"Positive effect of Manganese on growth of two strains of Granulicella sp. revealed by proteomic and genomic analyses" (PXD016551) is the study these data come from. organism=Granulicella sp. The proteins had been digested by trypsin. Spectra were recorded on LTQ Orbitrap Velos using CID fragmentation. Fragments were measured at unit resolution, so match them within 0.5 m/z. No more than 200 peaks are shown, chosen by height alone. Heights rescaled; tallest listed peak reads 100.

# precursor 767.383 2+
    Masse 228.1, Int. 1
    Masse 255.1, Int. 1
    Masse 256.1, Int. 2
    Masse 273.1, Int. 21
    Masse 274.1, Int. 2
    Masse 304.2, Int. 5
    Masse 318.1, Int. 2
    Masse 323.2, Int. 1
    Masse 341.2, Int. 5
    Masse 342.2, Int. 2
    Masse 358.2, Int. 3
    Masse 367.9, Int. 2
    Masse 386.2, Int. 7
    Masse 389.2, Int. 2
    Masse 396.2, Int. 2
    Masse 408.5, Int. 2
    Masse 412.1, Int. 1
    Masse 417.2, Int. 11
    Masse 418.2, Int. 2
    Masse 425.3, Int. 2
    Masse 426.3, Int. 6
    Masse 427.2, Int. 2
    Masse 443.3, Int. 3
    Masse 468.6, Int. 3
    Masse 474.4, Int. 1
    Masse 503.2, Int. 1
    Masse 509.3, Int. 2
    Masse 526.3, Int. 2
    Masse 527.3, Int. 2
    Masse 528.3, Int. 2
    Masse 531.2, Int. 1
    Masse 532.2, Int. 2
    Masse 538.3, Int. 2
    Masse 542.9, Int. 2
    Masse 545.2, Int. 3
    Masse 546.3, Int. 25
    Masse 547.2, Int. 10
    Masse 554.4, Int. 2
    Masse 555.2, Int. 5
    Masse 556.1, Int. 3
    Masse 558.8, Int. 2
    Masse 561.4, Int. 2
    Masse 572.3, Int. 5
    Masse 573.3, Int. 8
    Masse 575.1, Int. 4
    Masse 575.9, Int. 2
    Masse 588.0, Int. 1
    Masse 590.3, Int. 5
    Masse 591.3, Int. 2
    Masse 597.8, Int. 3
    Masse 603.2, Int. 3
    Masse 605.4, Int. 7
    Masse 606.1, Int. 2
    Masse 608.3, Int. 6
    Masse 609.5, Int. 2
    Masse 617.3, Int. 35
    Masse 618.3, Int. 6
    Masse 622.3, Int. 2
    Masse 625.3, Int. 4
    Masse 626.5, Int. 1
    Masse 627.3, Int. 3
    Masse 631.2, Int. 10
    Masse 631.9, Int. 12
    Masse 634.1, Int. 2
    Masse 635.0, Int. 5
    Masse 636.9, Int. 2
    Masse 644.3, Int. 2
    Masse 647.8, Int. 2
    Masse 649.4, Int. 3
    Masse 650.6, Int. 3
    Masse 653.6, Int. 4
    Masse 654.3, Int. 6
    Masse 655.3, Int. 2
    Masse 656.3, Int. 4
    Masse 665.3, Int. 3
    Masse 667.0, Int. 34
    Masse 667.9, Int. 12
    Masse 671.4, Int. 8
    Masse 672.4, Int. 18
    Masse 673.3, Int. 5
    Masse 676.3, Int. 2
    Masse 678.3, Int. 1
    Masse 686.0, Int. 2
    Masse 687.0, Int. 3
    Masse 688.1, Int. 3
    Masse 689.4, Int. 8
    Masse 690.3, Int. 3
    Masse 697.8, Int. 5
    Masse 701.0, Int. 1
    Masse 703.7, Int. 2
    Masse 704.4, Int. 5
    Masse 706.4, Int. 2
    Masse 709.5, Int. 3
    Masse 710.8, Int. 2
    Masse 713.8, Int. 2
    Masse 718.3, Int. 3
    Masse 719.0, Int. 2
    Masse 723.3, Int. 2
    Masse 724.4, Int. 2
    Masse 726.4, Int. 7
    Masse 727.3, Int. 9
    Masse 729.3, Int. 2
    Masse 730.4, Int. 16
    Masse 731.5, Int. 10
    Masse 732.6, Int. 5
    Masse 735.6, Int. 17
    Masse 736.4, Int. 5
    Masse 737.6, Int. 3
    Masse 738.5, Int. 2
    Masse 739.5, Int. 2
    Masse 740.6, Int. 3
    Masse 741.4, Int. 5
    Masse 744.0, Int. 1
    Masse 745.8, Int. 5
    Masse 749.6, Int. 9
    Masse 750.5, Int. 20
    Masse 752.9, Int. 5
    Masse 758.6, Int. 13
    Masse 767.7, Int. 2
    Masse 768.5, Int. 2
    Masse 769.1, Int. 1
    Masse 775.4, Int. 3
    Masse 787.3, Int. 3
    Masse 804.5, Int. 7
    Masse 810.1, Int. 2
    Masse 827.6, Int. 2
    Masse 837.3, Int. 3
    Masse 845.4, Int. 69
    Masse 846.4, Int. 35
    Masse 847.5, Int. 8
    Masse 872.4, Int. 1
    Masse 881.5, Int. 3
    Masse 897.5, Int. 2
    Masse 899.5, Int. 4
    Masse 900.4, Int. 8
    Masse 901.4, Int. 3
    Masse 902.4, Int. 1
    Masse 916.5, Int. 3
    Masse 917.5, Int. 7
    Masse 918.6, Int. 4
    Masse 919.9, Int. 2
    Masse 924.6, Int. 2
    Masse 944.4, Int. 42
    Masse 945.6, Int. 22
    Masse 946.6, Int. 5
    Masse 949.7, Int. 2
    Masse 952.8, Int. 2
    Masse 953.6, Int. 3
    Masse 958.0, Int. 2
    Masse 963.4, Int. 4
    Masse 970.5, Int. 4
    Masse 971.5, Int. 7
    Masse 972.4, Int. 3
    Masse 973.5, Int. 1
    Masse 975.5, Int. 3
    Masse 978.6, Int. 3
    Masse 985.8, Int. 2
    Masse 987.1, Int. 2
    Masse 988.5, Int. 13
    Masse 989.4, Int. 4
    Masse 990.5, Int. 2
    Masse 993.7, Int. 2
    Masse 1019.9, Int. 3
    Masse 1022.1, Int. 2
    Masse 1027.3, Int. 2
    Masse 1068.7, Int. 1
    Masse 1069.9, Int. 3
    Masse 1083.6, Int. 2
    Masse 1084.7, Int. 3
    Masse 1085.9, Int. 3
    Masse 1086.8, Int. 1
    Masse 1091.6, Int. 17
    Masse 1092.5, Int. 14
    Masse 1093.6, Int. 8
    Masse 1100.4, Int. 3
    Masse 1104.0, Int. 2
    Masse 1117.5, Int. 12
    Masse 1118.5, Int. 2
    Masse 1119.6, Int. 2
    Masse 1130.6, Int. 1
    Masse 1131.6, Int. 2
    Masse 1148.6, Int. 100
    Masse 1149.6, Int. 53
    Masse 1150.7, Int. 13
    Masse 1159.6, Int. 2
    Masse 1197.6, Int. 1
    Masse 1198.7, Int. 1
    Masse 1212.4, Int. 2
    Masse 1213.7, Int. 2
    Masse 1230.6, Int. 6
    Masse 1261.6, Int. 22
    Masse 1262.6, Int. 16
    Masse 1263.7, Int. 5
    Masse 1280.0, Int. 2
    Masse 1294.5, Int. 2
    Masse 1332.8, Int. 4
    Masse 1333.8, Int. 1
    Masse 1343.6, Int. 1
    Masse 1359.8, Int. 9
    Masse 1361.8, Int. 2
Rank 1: SNALGM[Oxidation]VDLAELER [very high]
Modified residues: oxidation on M6; Molecular formula: C63H108N18O24S; Theoretical neutral mass: 1532.7505 Da; Explained intensity: 61%; Backbone bonds with an ion: 12 of 13; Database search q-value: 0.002; From protein: Probable glycine dehydrogenase (decarboxylating) subunit 2 (gcvPB, A0A4Q0T7H5); Residues the ladder does not order: S1-N2
Ion assignments:
1148.6  y10
845.4  y7
1149.6  y10 13C
944.4  y8
846.4  y7 13C
617.3  y5
667.0  y12²⁺
546.3  y4
1261.6  y11
945.6  y8 13C
273.1  b3
672.4  b7-NH3
1091.6  y9
1262.6  y11 13C
730.4  y6
1092.5  y9 13C
758.6  prec-H2O²⁺
988.5  b10
1117.5  b11
417.2  y3
631.2  y11²⁺
731.5  y6 13C
547.2  y4 13C
1359.8  b13
573.3  b6-NH3
671.4  b7-H2O
900.4  b9-NH3
971.5  b10-NH3
917.5  b9
386.2  b4
1230.6  b12
618.3  y5 13C
590.3  b6
572.3  b6-H2O
673.3  b7-NH3 13C
304.2  y2
970.5  b10-H2O
989.4  b10 13C
918.6  b9 13C
358.2  a4
1100.4  b11-NH3
901.4  b9-NH3 13C
972.4  b10-NH3 13C
787.3  b8-NH3
418.2  y3 13C
256.1  b3-NH3
1118.5  b11 13C
591.3  b6 13C